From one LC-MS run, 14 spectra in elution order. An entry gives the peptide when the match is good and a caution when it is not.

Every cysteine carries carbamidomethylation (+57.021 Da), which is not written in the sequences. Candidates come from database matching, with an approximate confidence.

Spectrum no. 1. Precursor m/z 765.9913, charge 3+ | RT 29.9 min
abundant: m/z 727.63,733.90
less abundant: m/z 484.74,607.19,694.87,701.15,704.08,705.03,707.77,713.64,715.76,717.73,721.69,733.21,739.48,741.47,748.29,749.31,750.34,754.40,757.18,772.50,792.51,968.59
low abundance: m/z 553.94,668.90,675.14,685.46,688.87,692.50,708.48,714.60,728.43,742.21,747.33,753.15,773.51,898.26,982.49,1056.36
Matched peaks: 685.46 [y6] | 772.50 [y7] | 968.59 [y9] | 484.74 [y9++] | 704.08 [y13++] | 982.49 [y17++] | 694.87 [y13-H2O++] | 792.51 [b8-H3PO4] | 1056.36 [b10-H2O] | 757.18 [b15-H3PO4++] | 773.51 [y7 13C]
ID: ASSSYRGT[+79.9663]PSSS[+79.9663]PVSPQESPK
Reliability: 0.25
Other possibilities: ASSSYRGT[+79.9663]PSS[+79.9663]SPVSPQESPK 0.05; ASSSYRGT[+79.9663]PS[+79.9663]SSPVSPQESPK 0.05; ASSSYRGTPS[+79.9663]SS[+79.9663]PVSPQESPK 0.05
Localization is not certain.
Precursor neutral mass: 2294.952 Da

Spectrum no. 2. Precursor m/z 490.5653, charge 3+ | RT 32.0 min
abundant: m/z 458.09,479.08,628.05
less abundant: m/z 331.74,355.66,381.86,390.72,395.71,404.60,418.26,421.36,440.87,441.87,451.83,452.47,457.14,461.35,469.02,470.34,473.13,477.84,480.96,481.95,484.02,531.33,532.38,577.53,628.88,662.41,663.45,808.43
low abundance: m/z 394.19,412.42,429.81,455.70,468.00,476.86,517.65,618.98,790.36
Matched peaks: 418.26 [y3] | 531.33 [y4] | 662.41 [y5] | 331.74 [y5++] | 429.81 [y7++] | 577.53 [y9++] | 628.05 [y10++] | 808.43 [b7] | 404.60 [b7++] | 470.34 [b8++] | 618.98 [y10-H2O++] | 790.36 [b7-H2O] | 477.84 [b9-H3PO4++] | 458.09 [precursor-H3PO4+++] | 532.38 [y4 13C] | 663.45 [y5 13C]
ID: SQTKS[+79.9663]PVMLQDR
Reliability: 0.80
Other possibilities: S[+79.9663]QTKSPVMLQDR 0.10; SQT[+79.9663]KSPVMLQDR 0.10
Localization is not certain.
Precursor neutral mass: 1468.674 Da

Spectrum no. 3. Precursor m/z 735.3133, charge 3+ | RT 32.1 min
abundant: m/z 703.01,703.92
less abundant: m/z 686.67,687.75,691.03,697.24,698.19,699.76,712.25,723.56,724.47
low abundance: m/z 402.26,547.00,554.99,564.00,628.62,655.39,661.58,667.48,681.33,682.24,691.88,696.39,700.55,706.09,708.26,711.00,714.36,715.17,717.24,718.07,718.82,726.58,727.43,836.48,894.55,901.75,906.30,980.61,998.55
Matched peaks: 402.26 [y3] | 998.55 [y8] | 703.01 [precursor-H3PO4+++]
ID: [+42.0106]-MRNSSS[+79.9663]VPPKDQGES[+79.9663]NIR
Reliability: 0.30
Other possibilities: [+42.0106]-MRNSS[+79.9663]SVPPKDQGES[+79.9663]NIR 0.15; [+42.0106]-MRNS[+79.9663]SSVPPKDQGES[+79.9663]NIR 0.15
Localization is not certain.
Precursor neutral mass: 2202.918 Da

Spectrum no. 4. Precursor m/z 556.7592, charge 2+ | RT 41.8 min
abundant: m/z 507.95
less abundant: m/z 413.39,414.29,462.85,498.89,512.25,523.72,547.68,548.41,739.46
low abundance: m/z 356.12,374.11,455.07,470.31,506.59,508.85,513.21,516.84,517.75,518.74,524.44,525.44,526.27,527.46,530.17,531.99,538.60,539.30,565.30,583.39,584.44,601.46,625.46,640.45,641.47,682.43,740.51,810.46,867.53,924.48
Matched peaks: 512.25 [y4] | 625.46 [y5] | 682.43 [y6] | 739.46 [y7] | 810.46 [y8] | 867.53 [y9] | 924.48 [y10] | 462.85 [y10++] | 601.46 [b8] | 641.47 [y7-H3PO4] | 470.31 [b7-H2O] | 583.39 [b8-H2O] | 640.45 [b9-H2O] | 507.95 [precursor-H3PO4++] | 547.68 [precursor-H2O++] | 513.21 [y4 13C] | 740.51 [y7 13C]
ID: TSGGAGGLGS[+79.9663]LR
Reliability: 0.99
Modifications: phosphorylation on S10; Precursor error: +1.4 ppm; Precursor neutral mass: 1111.504 Da

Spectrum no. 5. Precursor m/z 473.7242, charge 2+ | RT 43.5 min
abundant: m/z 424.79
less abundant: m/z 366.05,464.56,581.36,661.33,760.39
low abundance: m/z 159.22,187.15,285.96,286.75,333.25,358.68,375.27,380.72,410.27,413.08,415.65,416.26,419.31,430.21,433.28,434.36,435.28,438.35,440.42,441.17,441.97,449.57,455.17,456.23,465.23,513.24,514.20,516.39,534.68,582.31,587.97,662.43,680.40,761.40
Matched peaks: 413.08 [y3] | 514.20 [y4] | 661.33 [y5] | 760.39 [y6] | 380.72 [y6++] | 187.15 [b2] | 433.28 [b4] | 416.26 [y4-H3PO4] | 159.22 [a2] | 424.79 [precursor-H3PO4++] | 464.56 [precursor-H2O++]
ID: SVVFTS[+79.9663]AR
Reliability: 0.80
Other possibilities: SVVFT[+79.9663]SAR 0.20
Localization is not certain.
Precursor neutral mass: 945.434 Da

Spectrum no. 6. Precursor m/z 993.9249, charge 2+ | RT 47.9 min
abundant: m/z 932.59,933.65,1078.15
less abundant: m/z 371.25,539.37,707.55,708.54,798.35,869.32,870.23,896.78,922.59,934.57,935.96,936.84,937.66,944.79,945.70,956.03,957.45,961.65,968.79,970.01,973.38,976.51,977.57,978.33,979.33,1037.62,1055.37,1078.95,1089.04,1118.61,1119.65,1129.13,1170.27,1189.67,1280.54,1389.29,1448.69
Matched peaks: 371.25 [y3] | 539.37 [y5] | 707.55 [y7] | 932.59 [y9] | 1118.61 [y11] | 1189.67 [y12] | 798.35 [b7] | 869.32 [b8] | 1055.37 [b10] | 1280.54 [b12] | 1448.69 [b14] | 957.45 [b10-H3PO4] | 870.23 [b8 13C] | 933.65 [y9 13C] | 1119.65 [y11 13C]
ID: [+42.0106]-ADESS[+79.9663]DAAGEPQPAPAPVR
Reliability: 0.45
Other possibilities: [+42.0106]-ADES[+79.9663]SDAAGEPQPAPAPVR 0.45
Localization is not certain.
Precursor neutral mass: 1985.835 Da

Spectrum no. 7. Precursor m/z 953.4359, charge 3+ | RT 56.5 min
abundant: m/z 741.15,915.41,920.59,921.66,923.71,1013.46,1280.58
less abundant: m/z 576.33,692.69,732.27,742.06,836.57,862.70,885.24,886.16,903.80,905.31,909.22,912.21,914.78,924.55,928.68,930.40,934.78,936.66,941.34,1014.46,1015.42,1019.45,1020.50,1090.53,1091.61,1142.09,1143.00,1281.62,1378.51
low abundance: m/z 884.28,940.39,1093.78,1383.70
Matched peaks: 576.33 [y6] | 1019.45 [y11] | 1090.53 [y12] | 1383.70 [y15] | 692.69 [y15++] | 741.15 [y16++] | 923.71 [y19++] | 884.28 [b9] | 1013.46 [b10] | 1378.51 [b13] | 885.24 [b17++] | 1280.58 [b13-H3PO4] | 1014.46 [b10 13C] | 1020.50 [y11 13C] | 1091.61 [y12 13C] | 1281.62 [b13-H3PO4 13C]
ID: AGGPKPCSEEPS[+79.9663]TPPPVAVGTGEPGGSMK
Reliability: 0.45
Other possibilities: AGGPKPCSEEPST[+79.9663]PPPVAVGTGEPGGSMK 0.40
Localization is not certain.
Precursor neutral mass: 2857.286 Da

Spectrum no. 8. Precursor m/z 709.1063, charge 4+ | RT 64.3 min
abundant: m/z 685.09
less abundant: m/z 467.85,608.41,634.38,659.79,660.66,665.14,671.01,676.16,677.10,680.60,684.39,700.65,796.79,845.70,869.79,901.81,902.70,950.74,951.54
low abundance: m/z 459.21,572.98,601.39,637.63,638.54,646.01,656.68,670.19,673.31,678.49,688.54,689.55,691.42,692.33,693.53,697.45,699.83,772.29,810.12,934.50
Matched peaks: 810.12 [y13++] | 950.74 [y16++] | 693.53 [b7] | 934.50 [b9] | 467.85 [b9++] | 572.98 [b11++] | 608.41 [b12++] | 665.14 [b13++] | 845.70 [y14++ or y22+++] | 869.79 [y23+++ or y24-H3PO4+++] | 901.81 [y15++ or y16-H3PO4++] | 685.09 [precursor-H3PO4++++]
ID: KVAAGHELQPLAIVDQRPSS[+79.9663]RASS[+79.9663]R
Reliability: 0.20
Other possibilities: KVAAGHELQPLAIVDQRPSSRAS[+79.9663]S[+79.9663]R 0.15; KVAAGHELQPLAIVDQRPSS[+79.9663]RAS[+79.9663]SR 0.15; KVAAGHELQPLAIVDQRPS[+79.9663]SRASS[+79.9663]R 0.15
Localization is not certain.
Precursor neutral mass: 2832.396 Da

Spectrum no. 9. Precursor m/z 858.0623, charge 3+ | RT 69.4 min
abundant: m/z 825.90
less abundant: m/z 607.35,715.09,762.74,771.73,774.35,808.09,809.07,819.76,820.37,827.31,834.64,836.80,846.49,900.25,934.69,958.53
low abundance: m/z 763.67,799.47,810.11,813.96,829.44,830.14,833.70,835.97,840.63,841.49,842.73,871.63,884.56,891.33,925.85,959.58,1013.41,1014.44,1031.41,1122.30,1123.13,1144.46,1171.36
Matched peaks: 607.35 [y5] | 774.35 [y6] | 1031.41 [y8] | 1144.46 [y9] | 808.09 [y14++] | 871.63 [b8] | 958.53 [b9] | 715.09 [b14++] | 771.73 [b15++] | 835.97 [b16++] | 900.25 [b17++] | 1013.41 [y8-H2O] | 934.69 [b18-H3PO4++] | 1122.30 [b21-H3PO4++] | 825.90 [precursor-H3PO4+++] | 959.58 [b9 13C]
ID: TARPFGIQSPGTSQIEQS[+79.9663]PMM[+15.9949]GR
Reliability: 0.45
Other possibilities: TARPFGIQSPGTSQIEQS[+79.9663]PM[+15.9949]MGR 0.40
Localization is not certain.
Precursor neutral mass: 2571.165 Da

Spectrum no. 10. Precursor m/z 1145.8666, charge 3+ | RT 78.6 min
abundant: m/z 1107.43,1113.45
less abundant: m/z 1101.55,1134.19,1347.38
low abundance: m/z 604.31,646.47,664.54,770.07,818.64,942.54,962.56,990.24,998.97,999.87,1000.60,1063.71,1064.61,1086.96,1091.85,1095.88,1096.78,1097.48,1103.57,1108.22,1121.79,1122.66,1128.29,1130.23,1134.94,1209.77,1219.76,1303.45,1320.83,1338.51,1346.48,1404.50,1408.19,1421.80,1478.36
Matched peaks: 604.31 [y6] | 818.64 [y8] | 962.56 [y10] | 1063.71 [y11] | 1320.83 [y14] | 1421.80 [y15] | 1303.45 [y27++] | 1404.50 [y29++] | 646.47 [b6-H3PO4] | 1113.45 [precursor-H3PO4+++] | 1064.61 [y11 13C]
ID: ARS[+79.9663]SFDSSTAENHSLSGSLTGSLTGSTLSSASPR
Reliability: 0.20
Other possibilities: ARSS[+79.9663]FDSSTAENHSLSGSLTGSLTGSTLSSASPR 0.15; ARSSFDSSTAENHSLS[+79.9663]GSLTGSLTGSTLSSASPR 0.10; ARSSFDSSTAENHS[+79.9663]LSGSLTGSLTGSTLSSASPR 0.10
Localization is not certain.
Precursor neutral mass: 3434.578 Da

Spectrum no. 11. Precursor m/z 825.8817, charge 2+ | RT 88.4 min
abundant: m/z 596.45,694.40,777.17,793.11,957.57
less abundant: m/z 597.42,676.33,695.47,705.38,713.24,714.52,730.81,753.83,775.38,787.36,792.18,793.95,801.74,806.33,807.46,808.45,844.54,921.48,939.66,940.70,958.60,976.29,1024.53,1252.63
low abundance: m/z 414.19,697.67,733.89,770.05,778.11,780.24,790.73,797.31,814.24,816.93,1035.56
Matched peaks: 694.40 [y6] | 807.46 [y7] | 1035.56 [y9] | 1252.63 [y11] | 844.54 [b8] | 957.57 [b9] | 596.45 [y6-H3PO4] | 676.33 [y6-H2O or y12++] | 777.17 [precursor-H3PO4++] | 816.93 [precursor-H2O++] | 695.47 [y6 13C] | 958.60 [b9 13C]
ID: EIGVGCDLLPS[+79.9663]PTGR
Reliability: 0.85
Other possibilities: EIGVGCDLLPSPT[+79.9663]GR 0.10
Localization is not certain.
Modifications: phosphorylation on S11; Precursor error: +0.3 ppm; Precursor neutral mass: 1649.749 Da

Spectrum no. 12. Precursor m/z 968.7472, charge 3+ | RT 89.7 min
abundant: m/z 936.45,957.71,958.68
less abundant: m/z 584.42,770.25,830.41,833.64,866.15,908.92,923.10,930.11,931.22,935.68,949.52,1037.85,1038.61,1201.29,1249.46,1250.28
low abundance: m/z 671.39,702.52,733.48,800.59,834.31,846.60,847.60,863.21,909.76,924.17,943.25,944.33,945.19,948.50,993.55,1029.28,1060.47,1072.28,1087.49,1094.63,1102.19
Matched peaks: 733.48 [y6] | 846.60 [y7] | 993.55 [y8] | 1094.63 [y9] | 866.15 [y14++] | 923.10 [y15++] | 830.41 [b8] | 1060.47 [b10] | 1037.85 [y17++ or b19-H3PO4++] | 936.45 [precursor-H3PO4+++]
ID: ATGDEDLQTENS[+79.9663]PDQETFLEESLQK
Reliability: 0.85
Modifications: phosphorylation on S12; Precursor error: -1.2 ppm; Precursor neutral mass: 2903.220 Da

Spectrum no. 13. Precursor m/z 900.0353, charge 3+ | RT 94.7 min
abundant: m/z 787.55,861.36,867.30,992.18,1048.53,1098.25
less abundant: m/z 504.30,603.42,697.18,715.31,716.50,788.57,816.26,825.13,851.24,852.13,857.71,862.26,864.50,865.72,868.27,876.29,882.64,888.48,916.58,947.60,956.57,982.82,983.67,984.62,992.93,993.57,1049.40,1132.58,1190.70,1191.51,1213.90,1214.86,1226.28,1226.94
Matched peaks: 504.30 [y5] | 603.42 [y6] | 716.50 [y7] | 787.55 [y8] | 916.58 [y9] | 1132.58 [y11] | 992.93 [y19++] | 715.31 [b6] | 956.57 [b17++] | 992.18 [b18++] | 1048.53 [b19++] | 1098.25 [b20++] | 1190.70 [b22++] | 1226.28 [b23++] | 697.18 [b6-H2O] | 947.60 [b17-H2O++] | 867.30 [precursor-H3PO4+++] | 788.57 [y8 13C]
ID: M[+15.9949]SDS[+79.9663]PTPCSGSSFEDTEALVNAATK
Reliability: 0.60
Other possibilities: M[+15.9949]S[+79.9663]DSPTPCSGSSFEDTEALVNAATK 0.15; M[+15.9949]SDSPT[+79.9663]PCSGSSFEDTEALVNAATK 0.05
Localization is not certain.
Precursor neutral mass: 2697.084 Da

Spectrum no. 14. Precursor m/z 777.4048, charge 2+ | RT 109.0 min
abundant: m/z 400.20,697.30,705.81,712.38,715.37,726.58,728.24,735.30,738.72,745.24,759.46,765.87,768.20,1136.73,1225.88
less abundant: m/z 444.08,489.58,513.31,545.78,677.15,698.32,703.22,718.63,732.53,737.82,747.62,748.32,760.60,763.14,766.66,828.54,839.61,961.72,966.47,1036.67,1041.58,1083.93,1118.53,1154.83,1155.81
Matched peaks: 715.37 [y6] | 828.54 [y7] | 1225.88 [y10] | 726.58 [b6] | 839.61 [b7] | 728.24 [precursor-H3PO4++] | 768.20 [precursor-H2O++]
ID: TQVQRLLTS[+79.9663]NSVK
Reliability: 0.40
Other possibilities: TQVQRLLT[+79.9663]SNSVK 0.25; TQVQRLLTSNS[+79.9663]VK 0.25
Localization is not certain.
Precursor neutral mass: 1552.795 Da

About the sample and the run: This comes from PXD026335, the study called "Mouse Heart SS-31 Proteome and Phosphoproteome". The sample comes from Mus musculus. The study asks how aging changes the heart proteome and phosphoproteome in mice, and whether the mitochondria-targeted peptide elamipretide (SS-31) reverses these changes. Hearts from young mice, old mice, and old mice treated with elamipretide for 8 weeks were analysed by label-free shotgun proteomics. Hearts ground in liquid nitrogen, lysed in 8 M urea, reduced, alkylated and trypsin-digested, then desalted on tC18. Phosphopeptides enriched by Fe-IMAC; nanoLC C18 90 min gradient on an Orbitrap Velos, top-20 CID data-dependent acquisition. Conditions of this sample: material: heart; extract: phosphopeptide enrichment (Fe-IMAC); method: LTQ Orbitrap Velos, CID ion trap MS/MS. The proteins were cleaved with trypsin. Fragmentation was carried out by CID. Low-resolution MS/MS; allow 0.5 m/z on fragment masses.